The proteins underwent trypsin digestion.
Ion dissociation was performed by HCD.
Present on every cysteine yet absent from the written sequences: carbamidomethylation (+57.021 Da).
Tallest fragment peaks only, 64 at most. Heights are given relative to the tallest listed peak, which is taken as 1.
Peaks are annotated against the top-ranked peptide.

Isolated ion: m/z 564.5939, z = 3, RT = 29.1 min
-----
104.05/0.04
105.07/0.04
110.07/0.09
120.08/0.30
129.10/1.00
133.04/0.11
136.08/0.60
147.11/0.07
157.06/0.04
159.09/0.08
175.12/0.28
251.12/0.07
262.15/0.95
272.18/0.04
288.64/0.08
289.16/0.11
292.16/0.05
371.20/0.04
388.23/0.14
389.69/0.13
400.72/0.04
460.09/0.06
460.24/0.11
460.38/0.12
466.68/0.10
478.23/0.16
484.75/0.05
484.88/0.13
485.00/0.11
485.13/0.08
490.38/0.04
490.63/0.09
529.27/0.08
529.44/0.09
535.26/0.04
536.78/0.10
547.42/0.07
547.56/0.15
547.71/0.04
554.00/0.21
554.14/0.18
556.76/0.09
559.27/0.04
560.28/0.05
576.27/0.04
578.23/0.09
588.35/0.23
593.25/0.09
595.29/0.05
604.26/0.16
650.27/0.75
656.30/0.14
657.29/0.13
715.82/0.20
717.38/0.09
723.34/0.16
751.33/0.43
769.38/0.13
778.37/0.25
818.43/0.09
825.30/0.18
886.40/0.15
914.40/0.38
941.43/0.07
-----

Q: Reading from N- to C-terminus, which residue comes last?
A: Arginine, R.

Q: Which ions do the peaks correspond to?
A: 262.15 [y2], 650.27 [y6], 136.08 [immonium Y], 751.33 [b5], 914.40 [b6], 120.08 [immonium F], 175.12 [y1], 778.37 [y7], 715.82 [b11^2], 478.23 [y4], 723.34 [a5], 886.40 [a6], 389.69 [y7^2], 133.04 [immonium C(cam)], 593.25 [y5], 159.09 [immonium W], 941.43 [y8], 292.16 [int YK]

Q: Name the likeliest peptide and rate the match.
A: RCTWFYKGDTDSR (0.99)

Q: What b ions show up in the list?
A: b5, b6 and b11.